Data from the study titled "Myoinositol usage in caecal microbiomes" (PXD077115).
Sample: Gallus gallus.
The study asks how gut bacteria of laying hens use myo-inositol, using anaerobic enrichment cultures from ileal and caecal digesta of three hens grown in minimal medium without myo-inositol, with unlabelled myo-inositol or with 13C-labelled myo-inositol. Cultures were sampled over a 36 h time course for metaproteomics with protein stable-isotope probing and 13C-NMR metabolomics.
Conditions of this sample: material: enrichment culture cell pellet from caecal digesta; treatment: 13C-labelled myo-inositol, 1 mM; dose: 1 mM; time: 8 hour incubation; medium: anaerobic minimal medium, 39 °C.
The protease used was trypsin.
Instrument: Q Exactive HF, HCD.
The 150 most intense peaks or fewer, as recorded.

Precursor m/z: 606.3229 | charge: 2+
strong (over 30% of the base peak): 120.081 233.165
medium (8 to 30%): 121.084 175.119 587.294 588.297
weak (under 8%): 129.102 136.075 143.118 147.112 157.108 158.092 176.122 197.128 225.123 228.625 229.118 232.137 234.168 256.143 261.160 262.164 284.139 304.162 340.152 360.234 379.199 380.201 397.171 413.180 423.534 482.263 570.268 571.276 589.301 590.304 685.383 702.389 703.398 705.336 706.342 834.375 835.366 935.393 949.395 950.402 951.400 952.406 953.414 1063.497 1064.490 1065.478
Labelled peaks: 175.119 (y1 +R), 360.234 (y3 +KG), 702.389 (y6 +LND), 225.123 (b2 +(-17.03)-QL), 340.152 (b3 +D), 397.171 (b4 +G), 157.108 (y1-18), 158.092 (y1-17), 197.128 (a2), 176.122 (y1 isotope), 703.398 (y6 isotope)
Top candidate: (-17.03)-QLDGLLNDKGR, probability 90%
Modifications: cyclisation to pyroglutamate on the N-terminus
Molecular formula: C51H86N16O18
Calculated mass: 1210.6306 Da
Explained intensity: 8%
Bonds covered: 6 of 10
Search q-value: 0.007
Observed mass: 1210.631 Da
Residues whose order the peaks leave open: Q1-L2, L6-D8, K9-G10